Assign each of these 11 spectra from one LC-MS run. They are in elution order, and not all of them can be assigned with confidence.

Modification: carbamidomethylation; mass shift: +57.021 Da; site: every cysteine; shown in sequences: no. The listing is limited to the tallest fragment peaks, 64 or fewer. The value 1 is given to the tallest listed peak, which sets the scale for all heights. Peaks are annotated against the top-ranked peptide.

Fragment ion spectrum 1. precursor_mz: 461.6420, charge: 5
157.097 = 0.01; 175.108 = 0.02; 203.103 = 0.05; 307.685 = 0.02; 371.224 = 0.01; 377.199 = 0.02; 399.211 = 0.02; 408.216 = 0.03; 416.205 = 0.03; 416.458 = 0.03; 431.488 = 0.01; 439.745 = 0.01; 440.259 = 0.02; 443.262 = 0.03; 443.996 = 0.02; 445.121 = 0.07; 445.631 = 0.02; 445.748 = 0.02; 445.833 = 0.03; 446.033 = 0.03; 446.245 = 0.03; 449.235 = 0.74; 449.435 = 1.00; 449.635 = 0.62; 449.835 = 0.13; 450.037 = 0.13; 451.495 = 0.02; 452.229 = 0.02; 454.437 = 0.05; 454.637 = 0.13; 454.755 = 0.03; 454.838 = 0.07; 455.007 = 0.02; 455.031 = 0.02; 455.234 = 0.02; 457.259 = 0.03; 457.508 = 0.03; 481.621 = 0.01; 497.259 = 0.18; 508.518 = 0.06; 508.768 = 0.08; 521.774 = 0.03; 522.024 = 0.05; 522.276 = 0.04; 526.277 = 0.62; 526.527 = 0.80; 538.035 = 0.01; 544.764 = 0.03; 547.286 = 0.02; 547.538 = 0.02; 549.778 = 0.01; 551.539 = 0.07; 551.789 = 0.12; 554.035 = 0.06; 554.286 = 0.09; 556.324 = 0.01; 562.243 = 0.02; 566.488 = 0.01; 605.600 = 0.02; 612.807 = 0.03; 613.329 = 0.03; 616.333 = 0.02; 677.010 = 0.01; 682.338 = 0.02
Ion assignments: no ion series assigned
Leading candidate: not identified

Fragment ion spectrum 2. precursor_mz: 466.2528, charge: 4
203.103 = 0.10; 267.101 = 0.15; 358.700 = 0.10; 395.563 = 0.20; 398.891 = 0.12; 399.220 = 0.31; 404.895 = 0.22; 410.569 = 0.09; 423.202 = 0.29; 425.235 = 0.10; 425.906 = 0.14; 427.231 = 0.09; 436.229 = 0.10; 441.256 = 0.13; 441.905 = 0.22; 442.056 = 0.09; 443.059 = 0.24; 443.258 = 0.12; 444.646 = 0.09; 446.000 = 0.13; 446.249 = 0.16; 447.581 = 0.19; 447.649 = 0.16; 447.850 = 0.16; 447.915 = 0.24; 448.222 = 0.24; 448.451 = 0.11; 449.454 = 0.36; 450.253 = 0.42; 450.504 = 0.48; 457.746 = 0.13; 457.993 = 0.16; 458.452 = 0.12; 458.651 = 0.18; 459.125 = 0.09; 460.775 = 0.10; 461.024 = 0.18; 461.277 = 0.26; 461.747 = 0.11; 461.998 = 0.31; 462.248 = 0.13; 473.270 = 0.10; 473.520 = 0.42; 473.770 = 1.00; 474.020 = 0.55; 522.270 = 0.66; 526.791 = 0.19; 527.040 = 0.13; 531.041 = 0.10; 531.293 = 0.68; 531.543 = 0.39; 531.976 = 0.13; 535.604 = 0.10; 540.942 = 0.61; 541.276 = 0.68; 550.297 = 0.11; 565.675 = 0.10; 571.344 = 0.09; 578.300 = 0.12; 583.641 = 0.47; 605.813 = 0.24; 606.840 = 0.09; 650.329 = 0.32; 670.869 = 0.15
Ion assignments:
y3 +TRM[Oxidation] 423.202
y4 +V 522.270
y5 +Q 650.329
y13+++ 540.942
y14+++ +K 583.641
b9++ 550.297
b10++ +L 606.840
b10+++ 404.895
b11++ +Q 670.869
b11+++ 447.581
parent-CH4SO++++ 450.253
parent-H2O++++ 461.747
parent-NH3++++ 461.998
b11+++ iso1 447.915
parent-CH4SO++++ iso1 450.504
parent-NH3++++ iso1 462.248
y13+++ iso1 541.276
Leading candidate: IKERESKNNLQVTRM[Oxidation]
P(correct): 0.90

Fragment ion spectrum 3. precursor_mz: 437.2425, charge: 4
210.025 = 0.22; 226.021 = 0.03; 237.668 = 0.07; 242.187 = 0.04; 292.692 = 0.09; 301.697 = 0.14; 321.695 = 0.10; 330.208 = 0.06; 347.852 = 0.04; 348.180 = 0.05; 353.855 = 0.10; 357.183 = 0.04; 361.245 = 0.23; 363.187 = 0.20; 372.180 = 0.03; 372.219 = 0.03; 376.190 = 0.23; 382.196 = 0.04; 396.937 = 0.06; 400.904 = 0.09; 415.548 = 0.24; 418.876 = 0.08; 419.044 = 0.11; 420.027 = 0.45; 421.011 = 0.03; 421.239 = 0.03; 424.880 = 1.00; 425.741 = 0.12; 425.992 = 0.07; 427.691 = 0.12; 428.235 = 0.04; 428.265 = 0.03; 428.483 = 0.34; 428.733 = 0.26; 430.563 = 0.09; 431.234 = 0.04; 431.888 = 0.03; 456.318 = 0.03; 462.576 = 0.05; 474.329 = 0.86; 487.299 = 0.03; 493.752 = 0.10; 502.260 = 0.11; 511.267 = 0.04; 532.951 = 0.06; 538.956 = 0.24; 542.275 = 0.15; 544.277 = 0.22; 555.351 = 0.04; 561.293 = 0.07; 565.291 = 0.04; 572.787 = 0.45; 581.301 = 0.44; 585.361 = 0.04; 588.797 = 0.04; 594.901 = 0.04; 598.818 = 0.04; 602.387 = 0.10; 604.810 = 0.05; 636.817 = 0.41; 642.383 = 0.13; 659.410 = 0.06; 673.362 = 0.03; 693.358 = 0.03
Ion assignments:
y3 +KTL 361.245
y4 +I 474.329
y4++ 237.668
y5 +Q 602.387
y5++ 301.697
y6 +G 659.410
y6++ 330.208
y13+++ 502.260
b2 +LK 242.187
b8++ 493.752
b9++ +T 544.277
b9+++ 363.187
b10++ +G 572.787
b10+++ 382.196
b11++ +Q 636.817
b11+++ 424.880
b12++ +I 693.358
b12+++ 462.576
b14+++ +KT 538.956
y4-H2O 456.318
y5-NH3 585.361
y5-H2O++ 292.692
y6-NH3 642.383
y6-NH3++ 321.695
y7-NH3++ 372.219
parent-CH4SO++++ 421.239
Leading candidate: LKPKM[Oxidation]ENETGQIKTL
P(correct): 0.98
Protein's organism: Chlamydomonas reinhardtii

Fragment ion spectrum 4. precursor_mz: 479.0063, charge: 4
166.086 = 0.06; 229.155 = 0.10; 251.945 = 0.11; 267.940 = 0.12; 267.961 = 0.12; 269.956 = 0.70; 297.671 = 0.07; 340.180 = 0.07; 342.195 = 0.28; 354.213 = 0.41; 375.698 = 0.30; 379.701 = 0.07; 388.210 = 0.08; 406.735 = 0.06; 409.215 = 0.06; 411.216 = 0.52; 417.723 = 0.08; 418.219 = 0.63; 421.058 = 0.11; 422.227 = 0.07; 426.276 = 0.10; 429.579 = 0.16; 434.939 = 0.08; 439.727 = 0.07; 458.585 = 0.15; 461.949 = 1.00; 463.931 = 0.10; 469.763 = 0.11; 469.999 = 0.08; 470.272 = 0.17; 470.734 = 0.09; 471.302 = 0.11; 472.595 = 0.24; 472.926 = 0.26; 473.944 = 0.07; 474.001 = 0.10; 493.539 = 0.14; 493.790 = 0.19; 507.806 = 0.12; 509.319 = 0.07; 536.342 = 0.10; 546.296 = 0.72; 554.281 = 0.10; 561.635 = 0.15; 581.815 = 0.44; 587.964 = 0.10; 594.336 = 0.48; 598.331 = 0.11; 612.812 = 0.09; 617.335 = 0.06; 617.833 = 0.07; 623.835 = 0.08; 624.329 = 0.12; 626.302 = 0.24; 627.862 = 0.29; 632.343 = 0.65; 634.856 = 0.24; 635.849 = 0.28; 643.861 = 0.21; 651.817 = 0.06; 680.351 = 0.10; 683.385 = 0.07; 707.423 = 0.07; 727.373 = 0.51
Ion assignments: no ion series assigned
Leading candidate: no reliable match

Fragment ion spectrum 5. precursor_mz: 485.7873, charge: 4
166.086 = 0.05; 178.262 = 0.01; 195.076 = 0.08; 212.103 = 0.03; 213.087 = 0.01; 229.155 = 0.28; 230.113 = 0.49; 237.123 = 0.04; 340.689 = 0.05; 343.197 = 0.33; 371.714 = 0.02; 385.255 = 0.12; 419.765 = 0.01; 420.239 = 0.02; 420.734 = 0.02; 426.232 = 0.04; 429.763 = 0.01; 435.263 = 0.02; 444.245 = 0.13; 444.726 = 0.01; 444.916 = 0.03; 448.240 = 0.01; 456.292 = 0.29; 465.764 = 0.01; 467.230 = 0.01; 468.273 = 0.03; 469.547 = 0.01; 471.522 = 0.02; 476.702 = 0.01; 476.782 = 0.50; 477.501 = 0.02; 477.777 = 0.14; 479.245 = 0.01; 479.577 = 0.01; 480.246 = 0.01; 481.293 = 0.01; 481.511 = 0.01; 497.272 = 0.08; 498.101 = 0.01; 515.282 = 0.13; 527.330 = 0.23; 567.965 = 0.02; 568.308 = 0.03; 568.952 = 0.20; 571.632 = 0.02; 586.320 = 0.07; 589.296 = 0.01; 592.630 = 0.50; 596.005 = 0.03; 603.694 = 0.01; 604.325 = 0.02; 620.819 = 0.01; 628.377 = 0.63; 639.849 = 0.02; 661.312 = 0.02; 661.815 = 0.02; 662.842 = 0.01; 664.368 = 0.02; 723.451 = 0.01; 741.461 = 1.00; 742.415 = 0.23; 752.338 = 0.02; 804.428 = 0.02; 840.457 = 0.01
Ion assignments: no ion series assigned
Leading candidate: none found

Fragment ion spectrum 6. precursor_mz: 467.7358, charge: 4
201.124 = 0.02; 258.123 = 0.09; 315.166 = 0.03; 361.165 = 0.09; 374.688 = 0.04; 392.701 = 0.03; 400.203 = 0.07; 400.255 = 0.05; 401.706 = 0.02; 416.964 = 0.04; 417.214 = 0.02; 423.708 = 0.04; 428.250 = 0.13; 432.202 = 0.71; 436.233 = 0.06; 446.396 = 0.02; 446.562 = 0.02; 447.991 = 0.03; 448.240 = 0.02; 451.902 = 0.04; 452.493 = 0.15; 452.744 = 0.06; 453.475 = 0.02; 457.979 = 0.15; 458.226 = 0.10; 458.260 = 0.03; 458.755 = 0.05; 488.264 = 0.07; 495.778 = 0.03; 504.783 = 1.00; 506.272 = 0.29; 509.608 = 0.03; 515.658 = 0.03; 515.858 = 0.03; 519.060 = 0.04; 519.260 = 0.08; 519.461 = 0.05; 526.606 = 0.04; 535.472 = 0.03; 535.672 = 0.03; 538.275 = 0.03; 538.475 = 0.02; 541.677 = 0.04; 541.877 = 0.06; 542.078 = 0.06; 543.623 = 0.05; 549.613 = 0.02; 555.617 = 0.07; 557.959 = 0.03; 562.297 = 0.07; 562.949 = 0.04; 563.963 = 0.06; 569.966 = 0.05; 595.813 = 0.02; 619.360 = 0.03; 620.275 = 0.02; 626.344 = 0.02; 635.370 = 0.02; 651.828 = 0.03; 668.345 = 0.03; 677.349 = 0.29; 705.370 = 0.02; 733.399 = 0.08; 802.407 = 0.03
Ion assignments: no ion series assigned
Leading candidate: no peptide assigned

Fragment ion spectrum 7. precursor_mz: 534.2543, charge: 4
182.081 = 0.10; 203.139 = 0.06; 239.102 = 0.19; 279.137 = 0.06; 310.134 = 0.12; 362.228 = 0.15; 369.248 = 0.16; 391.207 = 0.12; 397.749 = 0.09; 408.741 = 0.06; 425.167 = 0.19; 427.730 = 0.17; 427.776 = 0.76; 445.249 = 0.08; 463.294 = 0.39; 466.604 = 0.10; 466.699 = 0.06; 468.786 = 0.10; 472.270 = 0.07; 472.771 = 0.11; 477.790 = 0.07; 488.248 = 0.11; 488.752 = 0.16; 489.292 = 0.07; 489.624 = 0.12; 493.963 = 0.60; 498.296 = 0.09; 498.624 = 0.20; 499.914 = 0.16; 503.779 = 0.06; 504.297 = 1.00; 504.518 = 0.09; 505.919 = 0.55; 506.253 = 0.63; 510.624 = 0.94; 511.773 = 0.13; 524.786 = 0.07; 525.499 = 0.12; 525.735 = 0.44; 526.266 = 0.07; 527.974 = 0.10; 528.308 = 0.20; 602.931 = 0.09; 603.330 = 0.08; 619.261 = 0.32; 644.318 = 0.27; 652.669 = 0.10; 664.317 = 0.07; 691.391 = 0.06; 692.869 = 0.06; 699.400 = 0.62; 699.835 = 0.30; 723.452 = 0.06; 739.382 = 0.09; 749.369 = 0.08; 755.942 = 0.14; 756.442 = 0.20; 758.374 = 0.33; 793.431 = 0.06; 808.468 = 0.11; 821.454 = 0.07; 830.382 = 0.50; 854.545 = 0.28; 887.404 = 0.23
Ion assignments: no ion series assigned
Leading candidate: none found

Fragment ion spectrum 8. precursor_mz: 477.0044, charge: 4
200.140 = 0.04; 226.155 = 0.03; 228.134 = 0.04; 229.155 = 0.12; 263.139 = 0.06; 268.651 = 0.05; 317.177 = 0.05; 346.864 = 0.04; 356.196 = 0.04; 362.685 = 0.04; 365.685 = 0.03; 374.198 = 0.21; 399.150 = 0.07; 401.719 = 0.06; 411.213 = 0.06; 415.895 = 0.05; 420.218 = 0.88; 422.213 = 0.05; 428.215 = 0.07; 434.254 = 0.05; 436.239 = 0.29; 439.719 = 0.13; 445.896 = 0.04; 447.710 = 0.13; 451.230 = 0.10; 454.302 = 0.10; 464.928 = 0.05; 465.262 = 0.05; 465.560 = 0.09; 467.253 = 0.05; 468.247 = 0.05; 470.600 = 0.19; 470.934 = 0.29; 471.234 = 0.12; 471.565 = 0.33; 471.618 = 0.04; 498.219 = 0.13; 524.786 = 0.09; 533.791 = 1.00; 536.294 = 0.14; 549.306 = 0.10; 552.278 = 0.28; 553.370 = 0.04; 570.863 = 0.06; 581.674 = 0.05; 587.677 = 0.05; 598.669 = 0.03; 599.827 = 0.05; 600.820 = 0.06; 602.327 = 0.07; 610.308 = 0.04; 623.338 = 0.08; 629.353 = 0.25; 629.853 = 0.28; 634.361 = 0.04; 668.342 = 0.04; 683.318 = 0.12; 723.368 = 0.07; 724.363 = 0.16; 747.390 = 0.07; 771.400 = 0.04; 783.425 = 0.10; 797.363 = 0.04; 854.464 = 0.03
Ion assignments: no ion series assigned
Leading candidate: unknown

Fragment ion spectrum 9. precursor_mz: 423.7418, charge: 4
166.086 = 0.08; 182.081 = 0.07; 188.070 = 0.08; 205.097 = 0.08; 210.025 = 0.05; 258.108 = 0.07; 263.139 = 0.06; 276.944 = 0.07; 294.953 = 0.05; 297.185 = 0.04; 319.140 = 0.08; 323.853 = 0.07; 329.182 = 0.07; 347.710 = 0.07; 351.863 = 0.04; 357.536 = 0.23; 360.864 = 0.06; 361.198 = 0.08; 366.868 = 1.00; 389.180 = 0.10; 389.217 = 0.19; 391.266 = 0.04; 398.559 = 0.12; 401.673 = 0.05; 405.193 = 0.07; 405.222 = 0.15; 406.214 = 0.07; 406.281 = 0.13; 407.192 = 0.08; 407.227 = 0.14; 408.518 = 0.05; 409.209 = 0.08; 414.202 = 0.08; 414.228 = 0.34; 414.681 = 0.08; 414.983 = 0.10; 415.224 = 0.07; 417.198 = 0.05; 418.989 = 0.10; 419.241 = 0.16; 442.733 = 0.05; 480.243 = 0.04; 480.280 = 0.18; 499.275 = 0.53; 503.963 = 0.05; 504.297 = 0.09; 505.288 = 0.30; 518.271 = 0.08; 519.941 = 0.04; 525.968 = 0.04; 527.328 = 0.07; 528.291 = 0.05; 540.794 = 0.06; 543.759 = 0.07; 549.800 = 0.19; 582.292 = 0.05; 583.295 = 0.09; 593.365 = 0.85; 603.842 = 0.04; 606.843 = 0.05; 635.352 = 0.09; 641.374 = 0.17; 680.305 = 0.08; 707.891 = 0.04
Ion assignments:
y1 +Y 182.081
y4 +KLG 480.280
y5 +I 593.365
y5++ 297.185
y6++ +T 347.710
y10++ 603.842
b7++ 442.733
b8++ +I 499.275
b9++ +T 549.800
b9+++ 366.868
b13+++ 503.963
b9-H2O++ 540.794
parent-H2O++++ 418.989
internal NIT 329.182
parent-H2O++++ iso1 419.241
b13+++ iso1 504.297
Leading candidate: KNELERNITIKLGY with an M+1 precursor
P(correct): 0.90
Protein's organism: Chlamydomonas reinhardtii

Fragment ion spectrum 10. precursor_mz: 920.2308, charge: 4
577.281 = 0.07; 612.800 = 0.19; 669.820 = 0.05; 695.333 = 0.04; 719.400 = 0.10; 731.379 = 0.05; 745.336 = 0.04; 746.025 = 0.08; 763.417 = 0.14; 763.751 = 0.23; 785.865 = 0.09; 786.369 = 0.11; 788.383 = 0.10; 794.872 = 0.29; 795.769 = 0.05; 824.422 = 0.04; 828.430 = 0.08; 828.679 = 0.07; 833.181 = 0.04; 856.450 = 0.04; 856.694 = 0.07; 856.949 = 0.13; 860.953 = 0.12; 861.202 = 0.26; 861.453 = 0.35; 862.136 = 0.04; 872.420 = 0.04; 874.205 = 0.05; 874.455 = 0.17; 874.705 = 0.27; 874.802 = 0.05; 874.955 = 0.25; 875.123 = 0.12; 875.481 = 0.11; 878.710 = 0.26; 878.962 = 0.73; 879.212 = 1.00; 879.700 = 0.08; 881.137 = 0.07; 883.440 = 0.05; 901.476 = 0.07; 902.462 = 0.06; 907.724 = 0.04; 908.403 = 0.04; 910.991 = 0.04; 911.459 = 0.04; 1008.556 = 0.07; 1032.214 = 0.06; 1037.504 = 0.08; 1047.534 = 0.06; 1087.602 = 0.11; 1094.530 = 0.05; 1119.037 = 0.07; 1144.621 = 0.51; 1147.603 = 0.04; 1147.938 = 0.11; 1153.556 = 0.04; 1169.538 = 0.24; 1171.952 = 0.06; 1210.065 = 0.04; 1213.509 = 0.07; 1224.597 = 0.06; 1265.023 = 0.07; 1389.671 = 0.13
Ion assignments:
y10 1037.504
y11 +G 1094.530
y14 +PPT 1389.671
b21++ 1008.556
b23++ +SA 1087.602
b24++ +N 1144.621
b24+++ 763.417
b25+++ +P 795.769
b36+++ 1147.603
b24+++ iso1 763.751
b36+++ iso1 1147.938
Leading candidate: AVSATGLKPLDASPRPVGLGQSANPPTGPPSTASM[Oxidation]IAF with an M+1 precursor
P(correct): 0.60
Next best: something else 0.40

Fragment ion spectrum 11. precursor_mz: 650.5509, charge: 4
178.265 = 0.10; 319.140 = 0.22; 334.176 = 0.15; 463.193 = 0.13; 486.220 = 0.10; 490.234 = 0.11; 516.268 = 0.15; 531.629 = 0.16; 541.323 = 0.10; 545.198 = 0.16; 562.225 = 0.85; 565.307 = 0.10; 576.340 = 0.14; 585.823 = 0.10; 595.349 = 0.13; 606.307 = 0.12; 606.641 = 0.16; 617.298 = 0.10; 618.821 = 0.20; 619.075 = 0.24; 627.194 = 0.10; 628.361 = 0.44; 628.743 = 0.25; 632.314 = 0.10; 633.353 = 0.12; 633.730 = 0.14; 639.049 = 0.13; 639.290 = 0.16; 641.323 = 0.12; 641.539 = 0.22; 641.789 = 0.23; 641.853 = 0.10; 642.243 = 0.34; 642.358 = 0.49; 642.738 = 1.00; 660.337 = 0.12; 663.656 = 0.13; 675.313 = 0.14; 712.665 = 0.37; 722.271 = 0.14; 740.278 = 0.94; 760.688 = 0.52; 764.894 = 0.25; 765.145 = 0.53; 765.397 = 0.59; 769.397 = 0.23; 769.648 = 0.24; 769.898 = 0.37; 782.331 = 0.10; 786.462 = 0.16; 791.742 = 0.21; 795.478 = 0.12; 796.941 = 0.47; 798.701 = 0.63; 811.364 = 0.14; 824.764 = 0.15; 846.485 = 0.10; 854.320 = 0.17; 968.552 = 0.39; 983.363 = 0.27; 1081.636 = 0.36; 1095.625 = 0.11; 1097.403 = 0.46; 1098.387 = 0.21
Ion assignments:
y2 +NW 319.140
y4 +GS 463.193
b14++ 782.331
b18+++ 663.656
b19+++ +M[Oxidation] 712.665
b21+++ +GS 760.688
b22+++ +N 798.701
Leading candidate: DFKDADDERADIGDLKAIM[Oxidation]GSNW with an M+1 precursor
P(correct): 0.45
Next best: something else 0.55

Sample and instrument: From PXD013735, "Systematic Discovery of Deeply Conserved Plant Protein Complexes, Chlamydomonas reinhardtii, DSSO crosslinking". Sample source (organism): Chlamydomonas reinhardtii. Native lysate fractionated on BioSep SEC-s-4000; fractions crosslinked with 0.5 mM DSSO for 1 h, ultrafiltered, reduced/alkylated, digested with trypsin or chymotrypsin, C18 desalted; Orbitrap Fusion Lumos, 135 min data-dependent MS2 (CID) and MS3 (HCD) crosslink method. Sample details: run type: fraction series; strain: UTEX 90; material: whole-cell native extract; treatment: DSSO crosslinking (0.5 mM, 1 hour); extract: size exclusion chromatography fraction of native extract; fraction: SEC fraction 14. The sample was digested using chymotrypsin. The spectra come from Orbitrap Fusion Lumos, and fragmentation was by CID.